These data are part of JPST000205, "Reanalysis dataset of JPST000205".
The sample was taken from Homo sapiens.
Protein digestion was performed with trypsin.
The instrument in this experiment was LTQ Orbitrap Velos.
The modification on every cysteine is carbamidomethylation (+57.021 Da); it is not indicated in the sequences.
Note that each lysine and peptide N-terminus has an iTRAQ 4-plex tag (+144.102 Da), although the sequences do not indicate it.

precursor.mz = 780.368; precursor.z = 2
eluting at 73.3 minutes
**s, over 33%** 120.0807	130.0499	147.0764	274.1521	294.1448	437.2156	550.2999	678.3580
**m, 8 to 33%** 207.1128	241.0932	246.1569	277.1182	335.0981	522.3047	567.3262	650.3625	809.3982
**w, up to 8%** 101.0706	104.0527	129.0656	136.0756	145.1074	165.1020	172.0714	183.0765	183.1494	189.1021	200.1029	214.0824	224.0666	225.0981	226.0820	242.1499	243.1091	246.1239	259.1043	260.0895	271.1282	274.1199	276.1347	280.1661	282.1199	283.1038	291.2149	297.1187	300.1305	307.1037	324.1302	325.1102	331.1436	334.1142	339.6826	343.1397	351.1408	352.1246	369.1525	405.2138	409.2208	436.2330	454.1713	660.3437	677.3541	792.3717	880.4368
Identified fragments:
  678.36 b4
  147.08 y1
  120.08 imm(F)
  550.30 b3
  437.22 b2
  130.05 y1-17
  274.15 b1
  294.14 y2
  522.30 a3
  809.40 b5
  241.09 int NGS-18
  246.16 a1
  650.36 a4
  277.12 y2-17
  104.05 imm(M)
  409.22 a2
  200.10 int AQ
  172.07 int NG
  880.44 b6
  259.10 int NGS
  101.07 imm(Q)
  331.14 int QMA
  136.08 imm(Y)
  242.15 int LQ
  792.37 b5-17
  660.34 b4-18
  276.13 y2-18
  243.11 int QN
  300.13 int QNG
  129.07 y1-18
  405.21 int YLQ
Possible sequences:
* EYLQMAQNGSFQ (prob. 99%)
Modifications: only the fixed ones
Formula: C65[13C]3H102N17[15N]O22S
Monoisotopic mass: 1558.7208 Da
Intensity explained: 83%
Bond coverage: 8 of 11
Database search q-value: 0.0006
Taxon: Homo sapiens
Observed mass: 1558.721 Da
Order not shown by the fragments: Q7-S10